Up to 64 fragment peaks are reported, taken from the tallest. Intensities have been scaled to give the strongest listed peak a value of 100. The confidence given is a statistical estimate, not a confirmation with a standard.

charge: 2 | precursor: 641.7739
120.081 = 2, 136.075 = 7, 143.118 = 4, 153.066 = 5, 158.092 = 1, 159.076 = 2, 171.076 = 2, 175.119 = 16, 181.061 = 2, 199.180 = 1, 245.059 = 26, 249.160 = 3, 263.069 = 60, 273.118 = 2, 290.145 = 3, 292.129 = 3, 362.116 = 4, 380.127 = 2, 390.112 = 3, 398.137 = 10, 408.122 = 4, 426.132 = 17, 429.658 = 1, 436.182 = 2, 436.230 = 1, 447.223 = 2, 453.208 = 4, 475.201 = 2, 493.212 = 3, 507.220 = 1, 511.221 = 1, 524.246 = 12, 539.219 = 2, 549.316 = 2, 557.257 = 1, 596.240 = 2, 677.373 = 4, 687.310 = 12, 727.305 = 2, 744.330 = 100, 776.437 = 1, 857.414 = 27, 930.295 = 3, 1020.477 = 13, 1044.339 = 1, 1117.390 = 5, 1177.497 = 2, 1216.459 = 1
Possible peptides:
1. [+27.9949]-SM[+15.9949]YIGYAYDR, 80%
2. S[+27.9949]M[+15.9949]YIGYAYDR, 10%
Protein: Type IX secretion system membrane protein PorP/SprF (Fjoh_3951, A5FCV6); Species: Flavobacterium johnsoniae
Ion assignments for the first candidate: y6+ 744.330, b2+ 263.069, y7+ 857.414, b2-H2O+ 245.059, b3+ 426.132, y1+ 175.119, y8+ 1020.477, y4+ 524.246, y5+ 687.310, a3+ 398.137, imm Y 136.075, y3+ 453.208, b3-H2O+ 408.122, internal-GYA 292.129, y2+ 290.145, y3-NH3+ 436.182, b4+ 539.219, b5+ 596.240, y6-NH3+ 727.305, y2-NH3+ 273.118, a4+ 511.221, y4-NH3+ 507.220, y1-NH3+ 158.092

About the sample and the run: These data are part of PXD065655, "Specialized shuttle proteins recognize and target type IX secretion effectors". In terms of species, the sample is from Flavobacterium johnsoniae. The study asks which PorP/SprF-like shuttle proteins recognize Type B C-terminal domains (CTDs) of type IX secretion substrates in Flavobacterium johnsoniae. Strains producing sfGFP fused to various CTDs, or periplasmic sfGFP as a control, were cross-linked and anti-GFP pull-downs were analysed by label-free quantitative proteomics, with three biological replicates each injected three times. Sample details: strain: CJ1827 (streptomycin-resistant derivative of ATCC 17061); material: cell lysate; medium: Casitone Yeast Extract (CYE); extract: anti-GFP co-immunoprecipitation after DSSO cross-linking. The peptides come from proteins digested with trypsin. MS/MS acquired on Q Exactive Plus. Charge deconvolution was applied to those fragments whose charge was readable.